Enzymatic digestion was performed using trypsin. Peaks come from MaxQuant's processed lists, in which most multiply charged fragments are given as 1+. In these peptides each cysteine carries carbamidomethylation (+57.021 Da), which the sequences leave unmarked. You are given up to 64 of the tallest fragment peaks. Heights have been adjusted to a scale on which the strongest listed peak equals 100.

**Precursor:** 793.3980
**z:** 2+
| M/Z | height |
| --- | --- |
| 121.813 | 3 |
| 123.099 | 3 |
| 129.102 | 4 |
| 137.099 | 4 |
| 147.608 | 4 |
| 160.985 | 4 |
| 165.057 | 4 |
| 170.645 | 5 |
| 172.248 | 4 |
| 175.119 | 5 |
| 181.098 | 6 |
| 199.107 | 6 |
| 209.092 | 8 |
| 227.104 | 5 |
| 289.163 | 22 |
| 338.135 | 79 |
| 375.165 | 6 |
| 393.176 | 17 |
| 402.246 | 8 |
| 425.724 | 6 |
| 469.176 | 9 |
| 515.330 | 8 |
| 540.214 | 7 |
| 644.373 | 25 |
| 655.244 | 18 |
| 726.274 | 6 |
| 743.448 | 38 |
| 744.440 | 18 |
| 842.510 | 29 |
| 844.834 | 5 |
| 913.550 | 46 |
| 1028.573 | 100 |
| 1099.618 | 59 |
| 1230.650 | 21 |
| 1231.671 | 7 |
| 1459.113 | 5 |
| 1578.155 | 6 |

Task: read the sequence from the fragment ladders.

A neutral mass of 1584.781 Da follows from the precursor at m/z 793.3980 with charge 2+.

From the C-terminus, the y series, with water plus one proton (19.018) as its origin:
y1 175.119: +156.101 = R
y? 289.163: +114.044 = a mass that would fit N, or G + G
y? 402.246: +113.083 = L/I
y? 515.330: +113.084 = L/I
y? 644.373: +129.043 = E
y? 743.448: +99.075 = V
y? 842.510: +99.062 = V
y? 913.550: +71.040 = A
y? 1028.573: +115.023 = D
y? 1099.618: +71.045 = A
y? 1230.650: +131.032 = M
Subtract the last y ion from the whole peptide (MH+): 355.14 = a stretch of undetermined residues

So far the sequence reads [355.14]MADAVVELL[114.044]R, with masses in place of the unread parts. Leu and Ile weigh the same, so both are written L.

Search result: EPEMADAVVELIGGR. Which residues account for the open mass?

- EPE: calculated 355.138, observed 355.14
- GG: calculated 114.043, observed 114.044
Its calculated mass is 1584.782 Da, and the precursor gives 1584.781.

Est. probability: 0.99
Labelled peaks: {"175.12": "y1", "289.16": "y3", "402.25": "y4", "515.33": "y5", "644.37": "y6", "743.45": "y7", "842.51": "y8", "913.55": "y9", "1028.57": "y10", "1099.62": "y11", "1230.65": "y12", "227.10": "b2", "209.09": "b2-H2O", "338.14": "b3-H2O", "469.18": "b4-H2O", "540.21": "b5-H2O", "655.24": "b6-H2O", "726.27": "b7-H2O", "199.11": "a2"}